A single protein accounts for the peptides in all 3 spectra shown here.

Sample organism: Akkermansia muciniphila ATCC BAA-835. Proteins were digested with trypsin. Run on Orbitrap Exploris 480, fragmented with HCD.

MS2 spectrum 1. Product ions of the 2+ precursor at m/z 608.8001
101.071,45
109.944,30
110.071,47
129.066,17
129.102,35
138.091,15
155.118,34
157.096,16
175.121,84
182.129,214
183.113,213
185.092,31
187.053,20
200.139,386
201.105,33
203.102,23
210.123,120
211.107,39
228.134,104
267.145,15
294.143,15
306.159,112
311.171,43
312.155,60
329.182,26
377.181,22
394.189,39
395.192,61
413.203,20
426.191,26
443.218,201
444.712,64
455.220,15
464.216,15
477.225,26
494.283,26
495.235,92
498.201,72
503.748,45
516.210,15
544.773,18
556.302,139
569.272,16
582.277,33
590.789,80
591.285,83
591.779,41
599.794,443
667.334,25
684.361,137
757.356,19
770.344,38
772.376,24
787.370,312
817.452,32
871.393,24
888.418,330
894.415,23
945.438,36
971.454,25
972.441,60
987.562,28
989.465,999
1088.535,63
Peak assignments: 101.07 (a1), 110.07 (immonium H), 175.12 (y1), 185.09 (int TT-H2O), 200.14 (a2), 203.10 (int TT), 210.12 (b2-H2O), 211.11 (b2-NH3), 228.13 (b2), 306.16 (y2), 311.17 (b3-H2O), 312.16 (b3-NH3), 329.18 (b3), 394.19 (y6 2+), 413.20 (b4-NH3), 426.19 (y3-NH3), 443.22 (y3), 444.71 (y7 2+), 495.24 (y8 2+), 516.21 (b5-NH3), 544.77 (y9 2+), 556.30 (y4), 599.79 (parent-H2O 2+), 667.33 (y5-NH3), 684.36 (y5), 757.36 (b7-NH3), 770.34 (y6-NH3), 787.37 (y6), 871.39 (y7-NH3), 888.42 (y7), 894.42 (b8-NH3), 971.45 (y8-H2O), 972.44 (y8-NH3), 989.47 (y8), 1088.54 (y9)
Ranked matches:
1. QVTTCQLHMR (confident, 99%)

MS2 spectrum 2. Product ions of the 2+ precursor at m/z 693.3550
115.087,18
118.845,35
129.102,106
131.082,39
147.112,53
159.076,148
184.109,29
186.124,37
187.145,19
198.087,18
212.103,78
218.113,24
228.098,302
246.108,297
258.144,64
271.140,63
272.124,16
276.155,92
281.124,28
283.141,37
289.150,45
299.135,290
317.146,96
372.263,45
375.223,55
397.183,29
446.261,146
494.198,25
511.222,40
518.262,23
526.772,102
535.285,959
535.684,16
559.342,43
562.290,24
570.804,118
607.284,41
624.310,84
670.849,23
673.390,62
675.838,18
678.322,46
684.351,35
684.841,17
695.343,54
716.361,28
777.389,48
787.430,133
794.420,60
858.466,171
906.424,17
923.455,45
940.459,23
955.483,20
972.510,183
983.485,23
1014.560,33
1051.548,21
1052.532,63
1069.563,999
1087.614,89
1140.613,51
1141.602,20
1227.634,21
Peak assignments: 129.10 (y1-H2O), 131.08 (a2), 147.11 (y1), 159.08 (b2), 184.11 (int PN-CO), 212.10 (int PN), 218.11 (a3), 228.10 (b3-H2O), 246.11 (b3), 258.14 (y2-H2O), 276.16 (y2), 283.14 (int APN), 289.15 (a4), 299.14 (b4-H2O), 317.15 (b4), 375.22 (y3), 397.18 (int PNAN), 446.26 (y4), 511.22 (int PNANN), 526.77 (y10-NH3 2+), 535.29 (y10 2+), 559.34 (y5), 562.29 (y11-NH3 2+), 570.80 (y11 2+), 624.31 (int PNANNI), 673.39 (y6), 684.35 (parent-H2O 2+), 684.84 (parent-NH3 2+), 787.43 (y7), 858.47 (y8), 955.48 (y9-NH3), 972.51 (y9), 1051.55 (y10-H2O), 1052.53 (y10-NH3), 1069.56 (y10), 1227.63 (y12)
Ranked matches:
1. TGSAPNANNIAVEK (confident, 99%)

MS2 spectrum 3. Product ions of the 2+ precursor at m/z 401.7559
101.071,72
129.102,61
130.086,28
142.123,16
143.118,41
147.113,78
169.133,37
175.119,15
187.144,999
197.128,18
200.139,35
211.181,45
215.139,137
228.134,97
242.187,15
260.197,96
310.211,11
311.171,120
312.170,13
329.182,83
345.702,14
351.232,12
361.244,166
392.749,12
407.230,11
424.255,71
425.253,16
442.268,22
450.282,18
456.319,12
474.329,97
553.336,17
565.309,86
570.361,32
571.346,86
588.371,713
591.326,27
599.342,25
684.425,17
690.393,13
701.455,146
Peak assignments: 129.10 (y1-H2O), 130.09 (y1-NH3), 147.11 (y1), 187.14 (a2), 197.13 (b2-H2O), 200.14 (int LN-CO), 215.14 (b2), 228.13 (int LN), 242.19 (y2-H2O), 260.20 (y2), 311.17 (b3-H2O), 329.18 (b3), 351.23 (y6 2+), 361.24 (y3), 392.75 (parent-H2O 2+), 424.26 (b4-H2O), 442.27 (b4), 456.32 (y4-H2O), 474.33 (y4), 570.36 (y5-H2O), 571.35 (y5-NH3), 588.37 (y5), 684.43 (y6-NH3), 701.46 (y6)
Ranked matches:
1. TLNLTLK (confident, 99%)

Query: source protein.
4Fe-4S ferredoxin iron-sulfur binding domain protein (Amuc_0984, B2UQS8).

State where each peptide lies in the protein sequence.
TLNLTLK (4-10), QVTTCQLHMR (84-93), TGSAPNANNIAVEK (138-151).

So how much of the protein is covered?
They cover 12% of the protein, 31 of its 255 residues.